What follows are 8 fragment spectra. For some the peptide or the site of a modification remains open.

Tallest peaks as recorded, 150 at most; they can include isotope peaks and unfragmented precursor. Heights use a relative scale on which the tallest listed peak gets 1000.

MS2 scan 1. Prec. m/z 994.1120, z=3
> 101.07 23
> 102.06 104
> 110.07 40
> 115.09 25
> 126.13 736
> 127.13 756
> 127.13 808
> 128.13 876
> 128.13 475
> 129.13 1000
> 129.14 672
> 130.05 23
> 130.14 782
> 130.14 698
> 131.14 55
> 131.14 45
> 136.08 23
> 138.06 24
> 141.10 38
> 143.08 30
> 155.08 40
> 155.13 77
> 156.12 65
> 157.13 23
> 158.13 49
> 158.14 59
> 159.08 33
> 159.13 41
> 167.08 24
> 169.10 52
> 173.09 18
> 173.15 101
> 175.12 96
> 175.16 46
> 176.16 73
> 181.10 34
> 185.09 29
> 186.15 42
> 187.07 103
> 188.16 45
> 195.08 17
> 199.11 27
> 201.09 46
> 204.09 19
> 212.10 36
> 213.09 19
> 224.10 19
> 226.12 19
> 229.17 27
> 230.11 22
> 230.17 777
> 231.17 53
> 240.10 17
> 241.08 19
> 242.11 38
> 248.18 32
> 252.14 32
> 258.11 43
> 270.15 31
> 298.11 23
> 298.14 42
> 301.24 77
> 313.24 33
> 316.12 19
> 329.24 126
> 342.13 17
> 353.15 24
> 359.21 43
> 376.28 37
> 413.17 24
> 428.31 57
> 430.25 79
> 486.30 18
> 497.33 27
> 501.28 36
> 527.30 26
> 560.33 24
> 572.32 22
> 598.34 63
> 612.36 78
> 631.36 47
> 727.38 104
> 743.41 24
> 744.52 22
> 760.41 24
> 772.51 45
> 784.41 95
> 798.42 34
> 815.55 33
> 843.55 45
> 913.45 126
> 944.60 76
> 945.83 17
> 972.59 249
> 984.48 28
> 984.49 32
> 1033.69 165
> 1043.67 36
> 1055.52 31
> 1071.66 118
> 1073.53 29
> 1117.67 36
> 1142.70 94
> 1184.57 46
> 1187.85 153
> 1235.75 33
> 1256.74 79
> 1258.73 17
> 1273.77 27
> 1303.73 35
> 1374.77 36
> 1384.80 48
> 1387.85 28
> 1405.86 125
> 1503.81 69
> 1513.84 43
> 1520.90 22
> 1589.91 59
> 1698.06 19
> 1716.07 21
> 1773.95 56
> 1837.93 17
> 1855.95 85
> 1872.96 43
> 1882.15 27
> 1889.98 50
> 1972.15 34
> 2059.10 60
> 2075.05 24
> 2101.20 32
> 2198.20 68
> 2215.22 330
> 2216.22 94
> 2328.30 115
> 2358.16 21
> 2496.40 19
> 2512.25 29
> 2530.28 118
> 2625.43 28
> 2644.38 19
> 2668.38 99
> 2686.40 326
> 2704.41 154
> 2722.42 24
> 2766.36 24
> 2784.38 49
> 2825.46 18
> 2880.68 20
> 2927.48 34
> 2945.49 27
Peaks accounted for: 126.13 (reporter), 127.13 (reporter), 127.13 (reporter), 128.13 (reporter), 128.13 (reporter), 129.13 (reporter), 129.14 (reporter), 130.14 (reporter), 130.14 (reporter), 131.14 (reporter), 131.14 (reporter), 175.12 (y1), 230.17 (tag ion), 231.17 (tag ion isotope), 301.24 (a1), 329.24 (b1), 428.31 (b2), 497.33 (b3-H3PO4), 612.36 (b4-H3PO4), 798.42 (b6-H3PO4), 913.45 (b7-H3PO4), 1033.69 (y5), 1235.75 (y7), 1387.85 (y9-H2O), 1405.86 (y9), 1520.90 (y10), 1589.91 (y11-H3PO4)
Likeliest peptide: (tmt)-VVS(ph)DADDS(ph)DS(ph)DAVSDK(tmt)SGK(tmt)R
Probability: 0.85
Close rivals: none
Monoisotopic mass: 2979.3121 Da | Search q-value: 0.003

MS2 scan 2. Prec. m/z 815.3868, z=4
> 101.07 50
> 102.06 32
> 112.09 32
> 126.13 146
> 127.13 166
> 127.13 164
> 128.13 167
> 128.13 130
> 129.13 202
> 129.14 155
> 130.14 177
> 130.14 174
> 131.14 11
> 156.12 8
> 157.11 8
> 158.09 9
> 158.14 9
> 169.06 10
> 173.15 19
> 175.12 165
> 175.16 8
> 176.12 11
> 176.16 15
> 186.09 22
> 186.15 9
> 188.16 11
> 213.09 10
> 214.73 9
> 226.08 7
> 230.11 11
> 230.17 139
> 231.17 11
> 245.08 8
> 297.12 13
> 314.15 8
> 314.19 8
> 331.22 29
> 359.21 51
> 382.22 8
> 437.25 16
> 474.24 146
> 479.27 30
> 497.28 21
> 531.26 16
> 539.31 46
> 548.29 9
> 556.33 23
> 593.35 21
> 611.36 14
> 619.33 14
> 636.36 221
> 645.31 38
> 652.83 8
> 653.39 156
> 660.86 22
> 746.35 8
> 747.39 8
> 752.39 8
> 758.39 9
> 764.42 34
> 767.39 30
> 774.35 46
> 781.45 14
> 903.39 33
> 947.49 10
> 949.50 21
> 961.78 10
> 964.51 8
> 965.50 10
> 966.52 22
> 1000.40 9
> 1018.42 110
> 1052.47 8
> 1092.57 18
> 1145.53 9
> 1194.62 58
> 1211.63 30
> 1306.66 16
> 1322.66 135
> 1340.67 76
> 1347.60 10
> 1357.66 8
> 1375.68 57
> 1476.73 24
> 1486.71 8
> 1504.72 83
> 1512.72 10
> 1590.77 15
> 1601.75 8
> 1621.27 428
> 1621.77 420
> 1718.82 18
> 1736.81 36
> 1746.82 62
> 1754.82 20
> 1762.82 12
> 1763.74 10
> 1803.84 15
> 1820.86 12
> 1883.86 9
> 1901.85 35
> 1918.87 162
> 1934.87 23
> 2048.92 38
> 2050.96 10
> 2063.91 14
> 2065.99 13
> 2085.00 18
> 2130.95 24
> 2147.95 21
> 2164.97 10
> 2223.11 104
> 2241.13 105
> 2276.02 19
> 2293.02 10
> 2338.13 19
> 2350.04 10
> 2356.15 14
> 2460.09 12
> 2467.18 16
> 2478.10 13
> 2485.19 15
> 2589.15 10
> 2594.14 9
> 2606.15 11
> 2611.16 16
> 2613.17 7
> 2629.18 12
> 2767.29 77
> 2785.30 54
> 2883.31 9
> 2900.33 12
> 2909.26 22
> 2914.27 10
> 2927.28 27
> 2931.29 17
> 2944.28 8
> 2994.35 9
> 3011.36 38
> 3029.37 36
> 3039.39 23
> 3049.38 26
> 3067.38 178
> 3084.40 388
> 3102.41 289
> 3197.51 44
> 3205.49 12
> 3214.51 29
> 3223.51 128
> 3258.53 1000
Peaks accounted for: -
Likeliest peptide: unassigned

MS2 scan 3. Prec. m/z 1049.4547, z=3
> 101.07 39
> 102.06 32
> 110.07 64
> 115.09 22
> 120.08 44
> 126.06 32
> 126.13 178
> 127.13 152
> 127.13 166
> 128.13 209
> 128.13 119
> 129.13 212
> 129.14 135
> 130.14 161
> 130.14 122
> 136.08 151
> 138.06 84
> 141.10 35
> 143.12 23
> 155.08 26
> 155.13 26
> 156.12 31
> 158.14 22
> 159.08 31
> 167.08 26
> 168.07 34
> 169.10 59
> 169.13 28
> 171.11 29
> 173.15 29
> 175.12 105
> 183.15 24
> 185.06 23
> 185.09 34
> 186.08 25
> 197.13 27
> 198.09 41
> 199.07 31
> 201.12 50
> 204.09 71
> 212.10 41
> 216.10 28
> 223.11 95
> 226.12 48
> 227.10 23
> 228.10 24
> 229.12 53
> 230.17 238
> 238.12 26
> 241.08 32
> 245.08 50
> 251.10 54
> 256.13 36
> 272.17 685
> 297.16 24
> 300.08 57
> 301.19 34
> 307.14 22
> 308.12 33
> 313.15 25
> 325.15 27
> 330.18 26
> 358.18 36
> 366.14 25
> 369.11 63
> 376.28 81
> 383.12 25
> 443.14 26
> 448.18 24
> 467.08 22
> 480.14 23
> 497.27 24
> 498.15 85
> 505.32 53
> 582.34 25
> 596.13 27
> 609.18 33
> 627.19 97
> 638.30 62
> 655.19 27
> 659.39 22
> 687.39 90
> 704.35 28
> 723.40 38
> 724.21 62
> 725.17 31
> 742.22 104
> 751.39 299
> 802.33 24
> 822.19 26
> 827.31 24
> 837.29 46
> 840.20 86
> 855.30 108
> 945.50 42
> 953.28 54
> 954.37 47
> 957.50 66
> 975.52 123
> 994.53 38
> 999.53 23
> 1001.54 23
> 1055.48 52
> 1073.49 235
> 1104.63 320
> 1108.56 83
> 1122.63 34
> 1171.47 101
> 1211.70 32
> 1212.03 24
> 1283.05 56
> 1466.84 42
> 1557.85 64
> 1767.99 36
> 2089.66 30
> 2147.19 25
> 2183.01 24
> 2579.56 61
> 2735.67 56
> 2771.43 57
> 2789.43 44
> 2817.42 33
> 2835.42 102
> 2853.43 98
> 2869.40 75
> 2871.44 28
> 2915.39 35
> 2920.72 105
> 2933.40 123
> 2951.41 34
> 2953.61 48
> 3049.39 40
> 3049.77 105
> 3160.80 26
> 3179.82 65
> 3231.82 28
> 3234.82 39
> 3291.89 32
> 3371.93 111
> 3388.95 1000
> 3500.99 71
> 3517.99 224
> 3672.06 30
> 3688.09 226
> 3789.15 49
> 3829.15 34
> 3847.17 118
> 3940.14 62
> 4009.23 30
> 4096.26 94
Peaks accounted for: 126.13 (reporter), 127.13 (reporter), 127.13 (reporter), 128.13 (reporter), 128.13 (reporter), 129.13 (reporter), 129.14 (reporter), 130.14 (reporter), 130.14 (reporter), 136.08 (imm Y), 175.12 (y1), 230.17 (tag ion), 272.17 (y2), 358.18 (int PPY), 638.30 (b4), 687.39 (b5-CH4SO), 723.40 (a5), 751.39 (b5), 945.50 (b7), 1073.49 (y10-H3PO4), 1108.56 (b8), 1171.47 (y10)
Likeliest peptide: (tmt)-SM(ox)SSIPPYPAS(ph)SLASSSPPGSGRS(ph)T(ph)PR
Probability: 0.35
Close rivals: (tmt)-SM(ox)SSIPPYPAS(ph)SLASSSPPGS(ph)GRST(ph)PR, probability 0.25; (tmt)-SM(ox)SSIPPYPASSLASSS(ph)PPGS(ph)GRS(ph)TPR, probability 0.15

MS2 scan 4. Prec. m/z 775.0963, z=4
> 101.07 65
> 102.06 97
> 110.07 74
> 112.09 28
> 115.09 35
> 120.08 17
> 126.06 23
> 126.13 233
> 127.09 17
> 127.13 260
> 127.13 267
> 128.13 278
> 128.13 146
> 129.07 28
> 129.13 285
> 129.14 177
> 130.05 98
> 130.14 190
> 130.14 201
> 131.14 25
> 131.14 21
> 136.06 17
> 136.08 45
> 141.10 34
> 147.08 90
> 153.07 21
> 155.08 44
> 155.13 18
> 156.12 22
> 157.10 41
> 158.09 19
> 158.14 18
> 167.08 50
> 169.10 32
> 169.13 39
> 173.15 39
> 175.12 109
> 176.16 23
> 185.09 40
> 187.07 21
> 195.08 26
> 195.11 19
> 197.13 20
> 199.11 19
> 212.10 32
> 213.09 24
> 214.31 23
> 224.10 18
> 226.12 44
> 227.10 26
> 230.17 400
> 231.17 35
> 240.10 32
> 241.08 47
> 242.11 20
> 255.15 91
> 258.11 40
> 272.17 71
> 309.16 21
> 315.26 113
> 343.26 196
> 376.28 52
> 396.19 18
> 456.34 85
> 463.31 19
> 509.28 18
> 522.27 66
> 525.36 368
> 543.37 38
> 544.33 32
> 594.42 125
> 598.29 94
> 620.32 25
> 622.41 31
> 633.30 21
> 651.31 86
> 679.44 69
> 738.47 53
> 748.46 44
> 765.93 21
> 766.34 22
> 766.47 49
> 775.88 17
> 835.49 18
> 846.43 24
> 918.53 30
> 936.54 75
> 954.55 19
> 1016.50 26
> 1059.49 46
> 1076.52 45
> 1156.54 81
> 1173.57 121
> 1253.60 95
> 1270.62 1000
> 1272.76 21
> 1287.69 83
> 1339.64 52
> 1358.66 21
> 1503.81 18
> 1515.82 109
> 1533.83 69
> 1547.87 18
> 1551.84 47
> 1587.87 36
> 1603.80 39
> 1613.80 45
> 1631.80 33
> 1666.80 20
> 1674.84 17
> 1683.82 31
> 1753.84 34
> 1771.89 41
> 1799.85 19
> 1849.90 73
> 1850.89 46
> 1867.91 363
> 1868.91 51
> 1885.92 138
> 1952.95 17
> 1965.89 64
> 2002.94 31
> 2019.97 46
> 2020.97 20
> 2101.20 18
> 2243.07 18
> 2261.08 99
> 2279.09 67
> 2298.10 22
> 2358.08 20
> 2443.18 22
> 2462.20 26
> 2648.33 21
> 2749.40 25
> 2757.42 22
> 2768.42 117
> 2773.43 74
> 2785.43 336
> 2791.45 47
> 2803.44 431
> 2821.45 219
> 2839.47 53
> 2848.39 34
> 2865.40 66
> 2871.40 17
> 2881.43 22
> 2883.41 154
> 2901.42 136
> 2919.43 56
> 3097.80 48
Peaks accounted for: 102.06 (imm E), 112.09 (imm R-NH3), 126.13 (reporter), 127.09 (int PG-CO), 127.13 (reporter), 127.13 (reporter), 128.13 (reporter), 128.13 (reporter), 129.13 (reporter), 129.14 (reporter), 130.14 (reporter), 130.14 (reporter), 131.14 (reporter), 131.14 (reporter), 136.08 (imm Y), 155.08 (int PG), 157.10 (int PS-CO), 158.09 (y1-NH3), 167.08 (int PS-H2O), 175.12 (y1), 185.09 (int PS), 195.11 (int PP), 224.10 (int PGS-H2O), 230.17 (tag ion), 231.17 (tag ion isotope), 242.11 (int PGS), 255.15 (y2-NH3), 272.17 (y2), 315.26 (a1), 343.26 (b1), 456.34 (b2), 522.27 (y4), 525.36 (b3-H3PO4), 620.32 (int PPPGRD), 622.41 (b4-H3PO4), 633.30 (y5-H2O), 651.31 (y5), 679.44 (b5-H3PO4), 766.34 (y6), 766.47 (b6-H3PO4), 846.43 (b6-H2O), 1059.49 (y9-NH3), 1076.52 (y9), 1156.54 (y10-NH3), 1173.57 (y10), 1253.60 (y11-NH3), 1270.62 (y11), 1339.64 (y12-H3PO4), 1683.82 (y15-H3PO4), 1867.91 (y17-H3PO4), 1868.91 (y17-H3PO4 isotope), 1965.89 (y17)
Likeliest peptide: (tmt)-IIS(ph)PGSST(ph)PSSTRS(ph)PPPGRDESYPR
Probability: 0.75
Close rivals: (tmt)-IIS(ph)PGSS(ph)TPSSTRS(ph)PPPGRDESYPR, probability 0.15

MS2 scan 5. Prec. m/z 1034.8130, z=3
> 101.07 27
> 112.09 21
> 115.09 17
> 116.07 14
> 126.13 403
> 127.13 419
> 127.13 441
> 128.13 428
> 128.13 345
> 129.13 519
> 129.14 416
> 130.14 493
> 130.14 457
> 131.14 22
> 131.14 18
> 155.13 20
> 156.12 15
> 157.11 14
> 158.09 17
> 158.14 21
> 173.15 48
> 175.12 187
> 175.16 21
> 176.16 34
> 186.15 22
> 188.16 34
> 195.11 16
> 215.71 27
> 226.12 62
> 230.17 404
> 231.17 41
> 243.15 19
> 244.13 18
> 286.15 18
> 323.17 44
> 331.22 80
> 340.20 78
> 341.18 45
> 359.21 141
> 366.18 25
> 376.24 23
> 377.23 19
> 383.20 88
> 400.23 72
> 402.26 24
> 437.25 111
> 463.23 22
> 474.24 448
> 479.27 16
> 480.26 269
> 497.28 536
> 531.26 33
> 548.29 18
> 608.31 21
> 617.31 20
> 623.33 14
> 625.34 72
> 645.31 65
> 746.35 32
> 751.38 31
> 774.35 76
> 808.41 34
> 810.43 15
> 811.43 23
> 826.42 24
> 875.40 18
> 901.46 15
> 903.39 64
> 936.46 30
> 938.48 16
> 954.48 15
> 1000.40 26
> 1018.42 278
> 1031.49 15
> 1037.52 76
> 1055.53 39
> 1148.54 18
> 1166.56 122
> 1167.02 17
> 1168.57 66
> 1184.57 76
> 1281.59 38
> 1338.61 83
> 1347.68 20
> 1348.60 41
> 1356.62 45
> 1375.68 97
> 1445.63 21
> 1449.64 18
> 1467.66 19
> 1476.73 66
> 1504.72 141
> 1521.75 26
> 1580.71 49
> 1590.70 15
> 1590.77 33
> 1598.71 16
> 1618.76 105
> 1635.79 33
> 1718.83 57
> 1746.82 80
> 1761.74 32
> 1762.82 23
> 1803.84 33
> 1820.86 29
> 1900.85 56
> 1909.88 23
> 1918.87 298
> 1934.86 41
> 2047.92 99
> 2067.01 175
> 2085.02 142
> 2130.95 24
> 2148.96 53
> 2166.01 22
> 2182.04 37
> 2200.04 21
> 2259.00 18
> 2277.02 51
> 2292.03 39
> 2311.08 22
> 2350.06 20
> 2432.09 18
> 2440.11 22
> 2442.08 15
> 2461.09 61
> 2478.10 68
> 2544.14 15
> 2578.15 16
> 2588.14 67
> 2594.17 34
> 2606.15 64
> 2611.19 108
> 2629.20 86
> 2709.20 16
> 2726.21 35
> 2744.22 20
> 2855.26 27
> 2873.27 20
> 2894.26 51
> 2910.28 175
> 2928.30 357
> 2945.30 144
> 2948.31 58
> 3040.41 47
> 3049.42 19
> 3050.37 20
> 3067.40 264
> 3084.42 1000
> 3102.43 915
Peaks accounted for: -
Likeliest peptide: no peptide assigned

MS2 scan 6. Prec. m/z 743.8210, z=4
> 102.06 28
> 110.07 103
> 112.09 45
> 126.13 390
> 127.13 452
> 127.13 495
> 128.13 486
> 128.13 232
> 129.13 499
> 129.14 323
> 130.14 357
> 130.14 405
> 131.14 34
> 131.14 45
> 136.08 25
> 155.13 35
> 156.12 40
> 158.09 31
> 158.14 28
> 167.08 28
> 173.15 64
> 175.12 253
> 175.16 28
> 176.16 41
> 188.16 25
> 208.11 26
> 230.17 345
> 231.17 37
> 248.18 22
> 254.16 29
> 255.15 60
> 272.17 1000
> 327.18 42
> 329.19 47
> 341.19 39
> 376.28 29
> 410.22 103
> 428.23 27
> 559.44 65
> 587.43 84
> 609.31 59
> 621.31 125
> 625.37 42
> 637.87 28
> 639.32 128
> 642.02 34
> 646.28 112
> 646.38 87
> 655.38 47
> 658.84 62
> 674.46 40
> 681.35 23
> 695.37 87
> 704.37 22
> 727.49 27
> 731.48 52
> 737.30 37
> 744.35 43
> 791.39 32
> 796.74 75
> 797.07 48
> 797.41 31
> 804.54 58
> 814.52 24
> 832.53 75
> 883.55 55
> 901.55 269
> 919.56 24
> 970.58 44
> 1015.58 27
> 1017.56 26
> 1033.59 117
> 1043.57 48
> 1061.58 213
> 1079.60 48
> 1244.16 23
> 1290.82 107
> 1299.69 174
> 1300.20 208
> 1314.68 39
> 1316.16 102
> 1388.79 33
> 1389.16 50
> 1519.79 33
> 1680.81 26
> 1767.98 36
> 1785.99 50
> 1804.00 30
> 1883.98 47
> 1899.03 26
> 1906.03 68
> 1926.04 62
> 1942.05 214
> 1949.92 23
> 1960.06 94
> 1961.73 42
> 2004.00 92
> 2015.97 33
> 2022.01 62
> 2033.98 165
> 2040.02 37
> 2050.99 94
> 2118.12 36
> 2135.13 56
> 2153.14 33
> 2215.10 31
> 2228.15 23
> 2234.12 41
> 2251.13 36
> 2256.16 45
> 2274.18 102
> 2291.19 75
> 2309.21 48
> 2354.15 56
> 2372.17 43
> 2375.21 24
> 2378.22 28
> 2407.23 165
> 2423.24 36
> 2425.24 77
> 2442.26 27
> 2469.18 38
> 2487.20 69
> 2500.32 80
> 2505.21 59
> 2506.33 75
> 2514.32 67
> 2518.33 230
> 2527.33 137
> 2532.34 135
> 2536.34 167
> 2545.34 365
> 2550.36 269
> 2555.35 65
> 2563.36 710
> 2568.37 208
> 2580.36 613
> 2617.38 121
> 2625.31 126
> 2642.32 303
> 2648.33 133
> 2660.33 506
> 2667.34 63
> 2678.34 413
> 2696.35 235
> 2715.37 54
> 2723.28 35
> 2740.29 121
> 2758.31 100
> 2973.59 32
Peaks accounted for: 112.09 (imm R-NH3), 126.13 (reporter), 127.13 (reporter), 127.13 (reporter), 128.13 (reporter), 128.13 (reporter), 129.13 (reporter), 129.14 (reporter), 130.14 (reporter), 130.14 (reporter), 131.14 (reporter), 131.14 (reporter), 158.09 (y1-NH3), 175.12 (y1), 230.17 (tag ion), 231.17 (tag ion isotope), 254.16 (y2-H2O), 255.15 (y2-NH3), 272.17 (y2), 341.19 (y3-H3PO4), 428.23 (y4-H3PO4), 559.44 (a1), 587.43 (b1), 639.32 (y6-H3PO4), 674.46 (b2), 731.48 (b3), 737.30 (y6), 804.54 (a4), 814.52 (b4-H2O), 832.53 (b4), 901.55 (b5-H2O), 919.56 (b5), 1061.58 (b6-H2O), 1079.60 (b6), 1804.00 (b11-H3PO4), 1883.98 (b11-H2O)
Likeliest peptide: (tmt)-K(tmt)SGTSC(cam)PS(ph)SK(tmt)NS(ph)S(ph)PNSS(ph)PR
Probability: 0.25
Close rivals: (tmt)-K(tmt)SGTSC(cam)PS(ph)S(ph)K(tmt)NSS(ph)PNSS(ph)PR, probability 0.25; (tmt)-K(tmt)SGTSC(cam)PSS(ph)K(tmt)NS(ph)S(ph)PNSS(ph)PR, probability 0.20; (tmt)-K(tmt)SGTSC(cam)PS(ph)S(ph)K(tmt)NS(ph)SPNSS(ph)PR, probability 0.05

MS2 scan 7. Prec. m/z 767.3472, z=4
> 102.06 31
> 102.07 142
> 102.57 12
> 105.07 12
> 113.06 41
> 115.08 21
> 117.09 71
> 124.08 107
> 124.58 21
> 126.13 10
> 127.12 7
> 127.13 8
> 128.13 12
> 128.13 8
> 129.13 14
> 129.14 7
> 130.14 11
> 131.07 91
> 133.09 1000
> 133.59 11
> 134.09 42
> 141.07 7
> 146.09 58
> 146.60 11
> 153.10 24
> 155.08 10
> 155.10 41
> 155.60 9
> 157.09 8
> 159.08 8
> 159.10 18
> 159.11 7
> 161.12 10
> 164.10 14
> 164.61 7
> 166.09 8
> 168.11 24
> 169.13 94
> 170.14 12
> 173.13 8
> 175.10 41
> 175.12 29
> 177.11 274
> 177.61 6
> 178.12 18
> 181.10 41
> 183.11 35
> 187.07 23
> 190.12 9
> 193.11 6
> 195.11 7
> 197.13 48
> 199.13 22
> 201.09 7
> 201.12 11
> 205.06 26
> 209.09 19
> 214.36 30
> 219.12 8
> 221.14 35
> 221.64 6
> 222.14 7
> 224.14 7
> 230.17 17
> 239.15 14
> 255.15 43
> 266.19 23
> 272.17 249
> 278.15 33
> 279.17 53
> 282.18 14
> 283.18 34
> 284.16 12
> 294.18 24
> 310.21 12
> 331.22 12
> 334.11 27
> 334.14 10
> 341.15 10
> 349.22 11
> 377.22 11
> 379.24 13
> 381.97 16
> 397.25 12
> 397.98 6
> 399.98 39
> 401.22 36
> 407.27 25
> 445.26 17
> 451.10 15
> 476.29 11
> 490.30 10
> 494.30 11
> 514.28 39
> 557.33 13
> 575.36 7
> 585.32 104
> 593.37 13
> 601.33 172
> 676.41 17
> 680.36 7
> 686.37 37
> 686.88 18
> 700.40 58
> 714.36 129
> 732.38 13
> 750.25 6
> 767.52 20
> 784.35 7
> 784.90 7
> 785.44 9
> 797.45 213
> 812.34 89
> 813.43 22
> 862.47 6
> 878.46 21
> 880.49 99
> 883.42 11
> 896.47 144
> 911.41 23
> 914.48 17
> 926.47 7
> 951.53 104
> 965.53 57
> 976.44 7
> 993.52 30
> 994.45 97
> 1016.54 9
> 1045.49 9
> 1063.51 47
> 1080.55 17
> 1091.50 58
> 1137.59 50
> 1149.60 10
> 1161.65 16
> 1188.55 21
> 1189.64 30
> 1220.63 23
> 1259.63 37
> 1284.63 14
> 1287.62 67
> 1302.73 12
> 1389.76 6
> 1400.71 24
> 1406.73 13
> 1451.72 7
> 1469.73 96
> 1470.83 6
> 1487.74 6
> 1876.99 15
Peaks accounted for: 102.06 (imm E), 126.13 (reporter), 127.12 (reporter), 127.13 (reporter), 128.13 (reporter), 128.13 (reporter), 129.13 (reporter), 129.14 (reporter), 130.14 (reporter), 175.12 (y1), 230.17 (tag ion), 255.15 (y2-NH3), 272.17 (y2), 284.16 (int PVS), 294.18 (int PPV), 310.21 (int PVL), 331.22 (b1), 334.11 (int M(ox)GE), 334.14 (int SVM(ox)), 397.25 (int PVLS), 401.22 (y3), 407.27 (int PPVL), 445.26 (b2), 494.30 (int PPVLS), 514.28 (b3-H3PO4), 585.32 (b4-H3PO4), 593.37 (int PPVLSV), 601.33 (y5), 700.40 (y6), 714.36 (b5-H3PO4), 784.35 (a5), 797.45 (y7), 812.34 (b5), 813.43 (b6-H3PO4), 880.49 (y8-H3PO4), 883.42 (a6), 911.41 (b6), 951.53 (y9-H3PO4), 994.45 (b7-H3PO4), 1091.50 (b8-H3PO4), 1137.59 (y11-H3PO4), 1188.55 (b9-H3PO4), 1284.63 (y12-H3PO4), 1287.62 (b10-H3PO4), 1400.71 (b11-H3PO4), 1487.74 (b12-H3PO4), 1876.99 (y18-H3PO4)
Likeliest peptide: (tmt)-TNS(ph)AEVT(ph)PPVLSVM(ox)GEAT(ph)PVSIEPR
Probability: 0.99
Close rivals: none
Monoisotopic mass: 3065.3674 Da

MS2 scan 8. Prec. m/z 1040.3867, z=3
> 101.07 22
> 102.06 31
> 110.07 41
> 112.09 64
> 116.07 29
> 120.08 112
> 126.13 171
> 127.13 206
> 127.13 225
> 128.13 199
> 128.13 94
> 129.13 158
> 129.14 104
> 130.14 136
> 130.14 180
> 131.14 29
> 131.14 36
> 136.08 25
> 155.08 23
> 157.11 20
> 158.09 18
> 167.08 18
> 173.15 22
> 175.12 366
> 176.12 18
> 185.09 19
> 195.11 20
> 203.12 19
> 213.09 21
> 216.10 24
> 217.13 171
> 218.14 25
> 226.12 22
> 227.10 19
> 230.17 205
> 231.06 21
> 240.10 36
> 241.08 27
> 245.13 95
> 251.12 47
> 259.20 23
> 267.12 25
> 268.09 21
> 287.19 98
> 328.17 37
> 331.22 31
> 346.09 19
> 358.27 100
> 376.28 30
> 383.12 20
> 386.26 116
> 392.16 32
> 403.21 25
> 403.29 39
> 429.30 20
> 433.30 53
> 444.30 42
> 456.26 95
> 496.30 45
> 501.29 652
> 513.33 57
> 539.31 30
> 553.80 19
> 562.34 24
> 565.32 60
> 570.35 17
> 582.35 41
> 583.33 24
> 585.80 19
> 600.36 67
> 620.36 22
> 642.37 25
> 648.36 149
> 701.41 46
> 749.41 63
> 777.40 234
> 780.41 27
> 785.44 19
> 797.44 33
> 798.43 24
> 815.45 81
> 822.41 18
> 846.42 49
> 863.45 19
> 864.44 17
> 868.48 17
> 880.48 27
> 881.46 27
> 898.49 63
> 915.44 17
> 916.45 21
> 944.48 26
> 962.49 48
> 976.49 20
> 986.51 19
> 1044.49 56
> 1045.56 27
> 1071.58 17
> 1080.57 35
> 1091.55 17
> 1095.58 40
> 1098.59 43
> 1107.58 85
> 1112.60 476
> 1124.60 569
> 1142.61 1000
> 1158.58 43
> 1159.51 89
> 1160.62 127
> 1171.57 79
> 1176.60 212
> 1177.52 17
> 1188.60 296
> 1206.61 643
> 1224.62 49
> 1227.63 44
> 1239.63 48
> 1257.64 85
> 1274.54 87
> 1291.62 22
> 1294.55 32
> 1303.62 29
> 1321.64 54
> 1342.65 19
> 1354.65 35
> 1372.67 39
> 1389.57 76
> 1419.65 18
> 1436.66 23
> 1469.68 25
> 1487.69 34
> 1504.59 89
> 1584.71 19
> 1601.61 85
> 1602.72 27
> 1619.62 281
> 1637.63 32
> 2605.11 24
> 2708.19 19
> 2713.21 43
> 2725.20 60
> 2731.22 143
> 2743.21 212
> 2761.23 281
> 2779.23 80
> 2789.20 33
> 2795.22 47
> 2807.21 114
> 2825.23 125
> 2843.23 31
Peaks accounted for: 102.06 (imm E), 112.09 (imm R-NH3), 120.08 (imm F), 126.13 (reporter), 127.13 (reporter), 127.13 (reporter), 128.13 (reporter), 128.13 (reporter), 129.13 (reporter), 129.14 (reporter), 130.14 (reporter), 130.14 (reporter), 131.14 (reporter), 131.14 (reporter), 157.11 (y1-H2O), 158.09 (y1-NH3), 175.12 (y1), 176.12 (y1 isotope), 230.17 (tag ion), 259.20 (a1), 287.19 (b1), 331.22 (y2), 346.09 (int DDD), 358.27 (a2), 386.26 (b2), 392.16 (int PFM(ox)), 444.30 (y3), 501.29 (b3), 513.33 (y4-H3PO4), 600.36 (y5-H3PO4), 620.36 (a4), 648.36 (b4), 701.41 (y6-H3PO4), 749.41 (a5), 777.40 (b5), 815.45 (y7-H3PO4), 846.42 (b6-H3PO4), 962.49 (y8-H3PO4), 1206.61 (y10-H3PO4), 1321.64 (y11-H3PO4), 1436.66 (y12-H3PO4)
Likeliest peptide: (tmt)-GVDFES(ph)S(ph)EDDDDDPFM(ox)NTSS(ph)LRR
Probability: 0.90
Close rivals: (tmt)-GVDFES(ph)S(ph)EDDDDDPFM(ox)NTS(ph)SLRR, probability 0.05
Monoisotopic mass: 3118.1392 Da

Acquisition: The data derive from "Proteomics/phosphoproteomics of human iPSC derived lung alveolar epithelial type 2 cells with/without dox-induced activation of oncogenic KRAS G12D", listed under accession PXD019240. The sample originates from Homo sapiens. The protein sample was treated with trypsin for digestion. Instrument = Q Exactive HF-X. Peaks come from MaxQuant's processed lists, in which most multiply charged fragments are given as 1+.